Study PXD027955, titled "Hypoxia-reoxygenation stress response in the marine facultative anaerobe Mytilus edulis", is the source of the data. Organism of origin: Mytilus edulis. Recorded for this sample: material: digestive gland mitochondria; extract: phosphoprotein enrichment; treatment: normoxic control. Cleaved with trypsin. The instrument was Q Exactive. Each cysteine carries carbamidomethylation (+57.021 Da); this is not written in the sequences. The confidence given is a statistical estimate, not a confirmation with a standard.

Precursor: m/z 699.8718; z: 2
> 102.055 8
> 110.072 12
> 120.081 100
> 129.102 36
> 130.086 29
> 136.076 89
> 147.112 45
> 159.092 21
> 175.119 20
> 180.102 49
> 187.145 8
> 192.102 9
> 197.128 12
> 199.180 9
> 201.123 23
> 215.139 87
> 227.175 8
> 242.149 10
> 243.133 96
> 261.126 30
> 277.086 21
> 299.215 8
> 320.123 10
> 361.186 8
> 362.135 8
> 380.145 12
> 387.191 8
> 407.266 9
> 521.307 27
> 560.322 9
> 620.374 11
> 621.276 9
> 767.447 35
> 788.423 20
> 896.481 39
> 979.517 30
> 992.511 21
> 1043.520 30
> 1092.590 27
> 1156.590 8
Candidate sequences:
1. IEIM(+15.99)EFVNFLK | 99%
Mods: oxidation on M4 | Chemical formula: C66H103N13O18S | Theoretical neutral mass: 1397.7265 Da | Precursor error: +1.8 ppm | Intensity explained: 61% | Bonds covered: 8 of 10 | Taxon: Mytilus edulis | Neutral mass: 1397.729 Da
Assignments:
102.055  imm. E
120.081  imm. F
129.102  y1-H2O
130.086  y1-NH3
147.112  y1
215.139  a2
243.133  b2
261.126  internal IM(+15.99)
277.086  internal M(+15.99)E
361.186  internal FVN
407.266  y3
521.307  y4
620.374  y5
767.447  y6
896.481  y7
979.517  y8-CH4SO
1043.520  y8